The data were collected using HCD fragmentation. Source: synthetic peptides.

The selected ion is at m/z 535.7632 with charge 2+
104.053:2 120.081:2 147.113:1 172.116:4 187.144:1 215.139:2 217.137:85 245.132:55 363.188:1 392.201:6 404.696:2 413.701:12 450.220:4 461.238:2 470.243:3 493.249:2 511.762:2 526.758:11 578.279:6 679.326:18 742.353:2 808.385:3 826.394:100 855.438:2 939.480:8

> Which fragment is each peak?
147.113	y1 +K
363.188	y3 +SE
450.220	y4 +S
578.279	y5 +Q
679.326	y6 +T
826.394	y7 +F
413.701	y7 2+
939.480	y8 +I
470.243	y8 2+
245.132	b2 +MI
392.201	b3 +F
493.249	b4 +T
808.385	y7-H2O
404.696	y7-H2O 2+
461.238	y8-H2O 2+
217.137	a2
526.758	parent-H2O 2+
104.053	Imm-M
120.081	Imm-F

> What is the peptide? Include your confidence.
MIFTQSSEK 0.99

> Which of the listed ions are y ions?
y1, y3, y4, y5, y6, y7 and y8.

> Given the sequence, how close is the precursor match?
Computed m/z 535.7630, giving +0.4 ppm error.

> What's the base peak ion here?
The signal at m/z 826.394 is annotated y7: the last 7 residues (FTQSSEK), charge 1+.